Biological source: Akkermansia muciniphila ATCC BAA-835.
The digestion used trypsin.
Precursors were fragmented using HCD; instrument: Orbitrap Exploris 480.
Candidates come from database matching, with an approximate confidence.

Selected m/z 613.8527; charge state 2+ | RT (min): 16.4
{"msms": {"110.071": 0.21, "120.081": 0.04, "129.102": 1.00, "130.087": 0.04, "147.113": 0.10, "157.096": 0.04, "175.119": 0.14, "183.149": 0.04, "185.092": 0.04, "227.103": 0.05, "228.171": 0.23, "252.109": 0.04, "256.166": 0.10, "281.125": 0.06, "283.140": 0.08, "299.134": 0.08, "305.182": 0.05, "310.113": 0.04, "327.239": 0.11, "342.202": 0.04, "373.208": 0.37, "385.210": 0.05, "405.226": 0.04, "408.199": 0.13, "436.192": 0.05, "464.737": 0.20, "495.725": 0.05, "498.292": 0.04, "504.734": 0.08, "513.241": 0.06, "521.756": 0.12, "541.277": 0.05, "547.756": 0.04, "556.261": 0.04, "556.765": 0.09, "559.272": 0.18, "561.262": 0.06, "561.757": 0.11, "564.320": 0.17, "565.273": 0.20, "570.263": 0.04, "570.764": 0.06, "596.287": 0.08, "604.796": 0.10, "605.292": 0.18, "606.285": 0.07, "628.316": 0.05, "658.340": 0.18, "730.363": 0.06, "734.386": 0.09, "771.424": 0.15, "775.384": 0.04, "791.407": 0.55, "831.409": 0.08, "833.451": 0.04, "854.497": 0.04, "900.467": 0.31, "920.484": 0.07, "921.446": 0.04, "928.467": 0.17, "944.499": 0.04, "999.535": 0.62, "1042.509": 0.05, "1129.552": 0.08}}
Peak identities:
| m/z | ion |
|---|---|
| 147.113 | y1 |
| 373.208 | y3 |
| 559.272 | y5 |
| 658.340 | y6 |
| 771.424 | y7 |
| 900.467 | y8 |
| 999.535 | y9 |
| 564.320 | y10²⁺ |
| 228.171 | b2 |
| 327.239 | b3 |
| 854.497 | b8 |
| 129.102 | y1-H2O |
| 130.087 | y1-NH3 |
| 342.202 | internal VEI |
Top hit: VKVEIVGEPEK, secure, 99%
Elemental formula: C55H95N13O18
Calculated mass: 1225.6918 Da
Matched intensity: 45%
Protein match: Beta-hexosaminidase Amuc_2136 (Amuc_2136, B2UPR7)
Position in protein: 683-693
Taxon: Akkermansia muciniphila
Neutral mass: 1225.691 Da
Order taken from the database: G7-E8, P9-E10